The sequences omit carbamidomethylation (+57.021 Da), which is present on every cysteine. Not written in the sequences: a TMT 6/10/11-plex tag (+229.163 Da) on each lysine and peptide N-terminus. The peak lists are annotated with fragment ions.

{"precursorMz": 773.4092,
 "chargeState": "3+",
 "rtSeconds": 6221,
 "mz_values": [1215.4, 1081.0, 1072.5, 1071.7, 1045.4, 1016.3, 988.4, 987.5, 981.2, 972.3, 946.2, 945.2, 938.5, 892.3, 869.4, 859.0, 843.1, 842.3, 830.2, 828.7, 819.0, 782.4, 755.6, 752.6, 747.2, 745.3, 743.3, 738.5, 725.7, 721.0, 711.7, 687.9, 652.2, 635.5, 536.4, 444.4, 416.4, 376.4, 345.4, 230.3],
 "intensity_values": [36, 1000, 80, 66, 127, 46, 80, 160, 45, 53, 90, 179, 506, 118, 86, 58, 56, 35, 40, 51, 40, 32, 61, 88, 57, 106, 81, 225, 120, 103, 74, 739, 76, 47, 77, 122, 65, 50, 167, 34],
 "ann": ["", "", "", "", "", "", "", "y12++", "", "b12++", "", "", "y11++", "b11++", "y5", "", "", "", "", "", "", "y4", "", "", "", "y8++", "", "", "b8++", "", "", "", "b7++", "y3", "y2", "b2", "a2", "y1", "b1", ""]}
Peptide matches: {"DVPCEDKFSFVCK": "99%"}
Theoretical neutral mass: 2317.2055 Da
Precursor mass error: +0.1 ppm
Intensity explained: 34%
Backbone bonds with an ion: 9 of 12
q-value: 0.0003
Protein match: Lithostathine-1-alpha (REG1A, P05451)
Location: 151-163
Taxon: Homo sapiens
Precursor neutral mass: 2317.206 Da
Order not shown by the fragments: P3-E5, D6-K7

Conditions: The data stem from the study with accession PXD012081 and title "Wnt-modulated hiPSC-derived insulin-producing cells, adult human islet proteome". The specimen is from Homo sapiens. The sample: run type: fraction series; material: hiPSC-derived pancreatic endocrine cells and adult pancreatic islets (mixed in TMT pool); extract: basic pH reversed-phase peptide fraction. Protein cleavage by trypsin. The instrument in this experiment was Orbitrap Fusion; ions were fragmented by CID. Expect fragment mass errors of up to 0.5 m/z.